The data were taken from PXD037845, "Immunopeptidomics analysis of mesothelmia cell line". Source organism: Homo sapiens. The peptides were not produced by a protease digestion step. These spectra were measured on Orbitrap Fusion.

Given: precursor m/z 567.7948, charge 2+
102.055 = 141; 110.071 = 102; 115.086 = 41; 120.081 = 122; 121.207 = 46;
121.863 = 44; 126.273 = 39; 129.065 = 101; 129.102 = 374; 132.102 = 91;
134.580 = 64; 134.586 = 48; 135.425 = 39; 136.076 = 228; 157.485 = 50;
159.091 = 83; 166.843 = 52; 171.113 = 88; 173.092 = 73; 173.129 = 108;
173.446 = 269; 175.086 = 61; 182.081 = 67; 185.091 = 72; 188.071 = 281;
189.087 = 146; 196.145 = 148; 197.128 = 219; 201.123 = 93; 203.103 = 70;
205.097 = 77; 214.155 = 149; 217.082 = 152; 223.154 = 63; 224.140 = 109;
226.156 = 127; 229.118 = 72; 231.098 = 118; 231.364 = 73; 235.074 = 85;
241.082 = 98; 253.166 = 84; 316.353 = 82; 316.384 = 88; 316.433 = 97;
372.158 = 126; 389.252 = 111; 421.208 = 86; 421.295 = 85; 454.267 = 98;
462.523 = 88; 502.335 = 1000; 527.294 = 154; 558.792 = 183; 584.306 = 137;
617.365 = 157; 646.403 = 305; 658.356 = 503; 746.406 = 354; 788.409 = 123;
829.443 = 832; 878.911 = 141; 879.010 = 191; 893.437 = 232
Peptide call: QIM[Oxidation]EDLRTL
Confidence in the match: 0.99
Mods: oxidation on M3; Error: -0.0 ppm; Share of listed intensity explained: 36%; Bond coverage: 6 of 8; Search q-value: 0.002; Protein match: Sin3 histone deacetylase corepressor complex component SDS3 (SUDS3, Q9H7L9); Protein positions: 215-223; Organism: Homo sapiens; Neutral mass: 1133.575 Da; Order taken from the database: Q1-I2, R7-T8
Marked peaks: 132.102 y1+; 389.252 y3+; 502.335 y4+; 617.365 y5+; 746.406 y6+; 893.437 y7+; 829.443 y7-CH4SO+; 224.140 b2-H2O+; 372.158 b3-NH3+; 214.155 a2+; 558.792 prec-H2O++; 102.055 Imm-E